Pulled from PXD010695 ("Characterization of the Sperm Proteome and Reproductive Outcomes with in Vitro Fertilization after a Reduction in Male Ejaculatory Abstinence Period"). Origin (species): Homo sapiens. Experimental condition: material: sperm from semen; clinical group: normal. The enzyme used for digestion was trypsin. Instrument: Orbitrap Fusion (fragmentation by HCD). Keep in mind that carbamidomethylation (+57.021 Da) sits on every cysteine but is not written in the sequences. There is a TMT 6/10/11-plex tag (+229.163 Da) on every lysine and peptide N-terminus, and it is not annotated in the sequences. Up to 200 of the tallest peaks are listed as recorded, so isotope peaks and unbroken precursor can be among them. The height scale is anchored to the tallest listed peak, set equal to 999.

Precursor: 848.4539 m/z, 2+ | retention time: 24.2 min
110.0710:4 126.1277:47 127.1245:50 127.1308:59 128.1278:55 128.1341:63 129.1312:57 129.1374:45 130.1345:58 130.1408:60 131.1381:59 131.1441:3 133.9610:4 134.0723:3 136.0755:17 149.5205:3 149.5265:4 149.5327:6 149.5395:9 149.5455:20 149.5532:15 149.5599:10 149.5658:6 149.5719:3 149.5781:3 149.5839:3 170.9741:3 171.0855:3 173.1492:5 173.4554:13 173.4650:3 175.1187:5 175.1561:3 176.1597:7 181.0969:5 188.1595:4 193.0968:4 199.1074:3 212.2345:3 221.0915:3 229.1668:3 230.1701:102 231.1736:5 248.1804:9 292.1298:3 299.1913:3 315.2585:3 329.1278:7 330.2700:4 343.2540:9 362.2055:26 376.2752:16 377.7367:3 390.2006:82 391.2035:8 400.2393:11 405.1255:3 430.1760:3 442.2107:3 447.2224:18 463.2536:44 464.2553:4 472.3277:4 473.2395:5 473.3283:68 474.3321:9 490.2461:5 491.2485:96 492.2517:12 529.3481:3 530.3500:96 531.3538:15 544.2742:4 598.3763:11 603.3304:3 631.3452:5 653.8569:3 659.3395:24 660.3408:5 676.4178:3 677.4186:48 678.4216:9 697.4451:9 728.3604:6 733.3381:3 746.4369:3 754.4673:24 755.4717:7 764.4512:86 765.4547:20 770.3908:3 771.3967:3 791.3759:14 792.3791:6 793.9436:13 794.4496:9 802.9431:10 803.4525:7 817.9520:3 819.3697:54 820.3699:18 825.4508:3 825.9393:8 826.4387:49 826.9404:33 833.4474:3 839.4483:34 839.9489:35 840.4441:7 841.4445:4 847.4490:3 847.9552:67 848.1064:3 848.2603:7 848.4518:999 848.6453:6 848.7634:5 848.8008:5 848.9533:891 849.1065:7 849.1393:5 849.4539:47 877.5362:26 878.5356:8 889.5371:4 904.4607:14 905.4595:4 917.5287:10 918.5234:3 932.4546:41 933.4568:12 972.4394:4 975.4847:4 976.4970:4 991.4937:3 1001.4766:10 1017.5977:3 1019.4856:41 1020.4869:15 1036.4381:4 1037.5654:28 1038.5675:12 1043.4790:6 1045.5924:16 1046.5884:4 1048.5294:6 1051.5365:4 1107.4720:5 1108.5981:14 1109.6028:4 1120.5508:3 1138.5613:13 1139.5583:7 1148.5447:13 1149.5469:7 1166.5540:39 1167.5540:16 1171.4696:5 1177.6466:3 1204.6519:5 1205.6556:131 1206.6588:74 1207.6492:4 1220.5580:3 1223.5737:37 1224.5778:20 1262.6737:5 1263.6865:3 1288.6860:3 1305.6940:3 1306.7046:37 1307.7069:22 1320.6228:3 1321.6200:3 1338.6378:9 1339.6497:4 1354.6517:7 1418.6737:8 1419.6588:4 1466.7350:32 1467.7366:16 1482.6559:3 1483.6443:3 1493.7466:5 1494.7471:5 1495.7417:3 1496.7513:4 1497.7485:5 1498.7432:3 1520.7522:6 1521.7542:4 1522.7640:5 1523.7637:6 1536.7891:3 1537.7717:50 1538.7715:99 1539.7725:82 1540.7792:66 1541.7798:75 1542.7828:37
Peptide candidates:
* CTPACISFGPK, 99%
Theoretical neutral mass: 1694.8890 Da; Precursor mass error: +2.5 ppm; Matched intensity: 60%; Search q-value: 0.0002; Protein: Heat shock 70 kDa protein 4 (HSPA4, P34932); Organism: Homo sapiens; Neutral mass: 1694.893 Da; Residues the ladder does not order: none
Peaks accounted for: tag reporter 126.1277, tag reporter 127.1245, tag reporter 127.1308, tag reporter 128.1278, tag reporter 128.1341, tag reporter 129.1312, tag reporter 129.1374, tag reporter 130.1345, tag reporter 130.1408, tag reporter 131.1381, tag reporter 131.1441, int TP-H2O 181.0969, int TP 199.1074, tag ion 230.1701, tag ion M+1 231.1736, int SFG 292.1298, int PAC 329.1278, a1 362.2055, y1 376.2752, b1 390.2006, b1 M+1 391.2035, int TPAC 430.1760, int PACI 442.2107, a2 463.2536, a2 M+1 464.2553, b2-H2O 473.2395, y2 473.3283, y2 M+1 474.3321, b2 491.2485, b2 M+1 492.2517, y3 530.3500, y3 M+1 531.3538, y9 2+ 603.3304, a4 631.3452, y10 2+ 653.8569, b4 659.3395, b4 M+1 660.3408, y4 677.4186, y4 M+1 678.4216, y5-H2O 746.4369, y5 764.4512, y5 M+1 765.4547, a5 791.3759, a5 M+1 792.3791, b5 819.3697, b5 M+1 820.3699, precursor-H2O 2+ 839.4483, precursor-H2O 2+ M+1 839.9489, precursor-H2O 2+ M+2 840.4441, precursor 2+ 848.4518, y6 877.5362, y6 M+1 878.5356, a6 904.4607, a6 M+1 905.4595, b6 932.4546, b6 M+1 933.4568, a7 991.4937, b7-H2O 1001.4766, b7 1019.4856, b7 M+1 1020.4869, y7 1037.5654, y7 M+1 1038.5675, y8 1108.5981, y8 M+1 1109.6028, a8 1138.5613, a8 M+1 1139.5583, b8-H2O 1148.5447, b8-H2O M+1 1149.5469, b8 1166.5540, b8 M+1 1167.5540, y9 1205.6556, y9 M+1 1206.6588, b9 1223.5737, b9 M+1 1224.5778, y10-H2O 1288.6860, y10 1306.7046, y10 M+1 1307.7069, b10 1320.6228, b10 M+1 1321.6200